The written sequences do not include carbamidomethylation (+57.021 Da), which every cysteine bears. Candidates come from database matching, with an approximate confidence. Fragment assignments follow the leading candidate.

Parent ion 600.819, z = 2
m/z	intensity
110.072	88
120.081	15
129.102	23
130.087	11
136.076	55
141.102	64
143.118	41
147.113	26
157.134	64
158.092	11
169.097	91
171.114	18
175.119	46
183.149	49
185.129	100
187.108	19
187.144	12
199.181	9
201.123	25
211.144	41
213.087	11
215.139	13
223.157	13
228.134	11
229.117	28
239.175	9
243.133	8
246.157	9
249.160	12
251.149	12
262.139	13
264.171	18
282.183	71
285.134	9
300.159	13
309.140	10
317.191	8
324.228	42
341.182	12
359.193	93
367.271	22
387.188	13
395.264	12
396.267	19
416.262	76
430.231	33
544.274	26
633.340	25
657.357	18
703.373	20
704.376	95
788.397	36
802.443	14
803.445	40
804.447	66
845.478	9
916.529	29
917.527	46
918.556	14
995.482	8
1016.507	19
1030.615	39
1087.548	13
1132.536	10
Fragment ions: b2+ = 185.13, y3+ = 359.19, a2+ = 157.13, y7+ = 788.40, y4+ = 430.23, b5+ = 544.27, y1+ = 147.11, y1-H2O+ = 129.10, y9+ = 1016.51, b6+ = 657.36, y10+ = 1087.55, y2+ = 262.14, y3-H2O+ = 341.18, y1-NH3+ = 130.09
Best match: IAVEMLNAPDK (confidence 99%)
Modifications: none; Intensity explained: 25%; Residues the ladder does not order: V3-E4

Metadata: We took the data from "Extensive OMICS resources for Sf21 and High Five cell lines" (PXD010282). The study covers Spodoptera frugiperda and Trichoplusia ni. Sample conditions: strain: Sf21; material: cells; extract: tryptic peptides, high pH reversed-phase prefractionated; method: MaxQuant Andromeda peak list, HCD FTMS. The digest was prepared with trypsin. Processing: isotope clusters collapsed and converted to charge 1; other peaks left as measured.